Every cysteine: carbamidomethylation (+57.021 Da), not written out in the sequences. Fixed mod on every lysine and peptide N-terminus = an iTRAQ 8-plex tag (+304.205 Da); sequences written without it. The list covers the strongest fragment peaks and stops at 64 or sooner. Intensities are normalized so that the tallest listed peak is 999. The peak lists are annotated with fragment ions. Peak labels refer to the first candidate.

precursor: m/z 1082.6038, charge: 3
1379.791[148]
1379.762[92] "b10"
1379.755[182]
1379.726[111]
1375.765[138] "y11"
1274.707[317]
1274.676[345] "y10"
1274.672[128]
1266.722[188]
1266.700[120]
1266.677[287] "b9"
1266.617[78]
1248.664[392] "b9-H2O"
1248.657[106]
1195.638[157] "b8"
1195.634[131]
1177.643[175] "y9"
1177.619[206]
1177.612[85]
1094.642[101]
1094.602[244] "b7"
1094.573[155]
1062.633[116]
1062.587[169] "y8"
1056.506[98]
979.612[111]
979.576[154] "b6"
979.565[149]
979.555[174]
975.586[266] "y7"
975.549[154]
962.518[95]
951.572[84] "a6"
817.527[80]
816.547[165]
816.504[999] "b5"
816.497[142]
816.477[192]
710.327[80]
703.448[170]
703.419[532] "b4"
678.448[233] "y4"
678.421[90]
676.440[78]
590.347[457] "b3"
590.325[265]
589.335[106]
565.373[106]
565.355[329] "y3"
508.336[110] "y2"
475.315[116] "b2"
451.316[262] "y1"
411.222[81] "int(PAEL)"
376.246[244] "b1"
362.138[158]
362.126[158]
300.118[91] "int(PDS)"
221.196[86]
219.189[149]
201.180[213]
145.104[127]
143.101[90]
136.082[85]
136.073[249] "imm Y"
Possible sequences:
1. AVDLLYDTALISSGFTPDSPAELGGK: 99%
Modifications: only the fixed ones | Monoisotopic mass: 3244.7328 Da | Bond coverage: 19 of 25 | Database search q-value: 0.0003 | Observed mass: 3244.790 Da | Order taken from the database: I11-F15, P20-E22

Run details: organism=Arachis hypogaea. Experimental condition: run type: fraction series; material: shell; extract: high-pH reversed-phase peptide fraction; itraq channels: mixed treatment conditions. Digestion was done with trypsin. Recorded on TripleTOF 5600.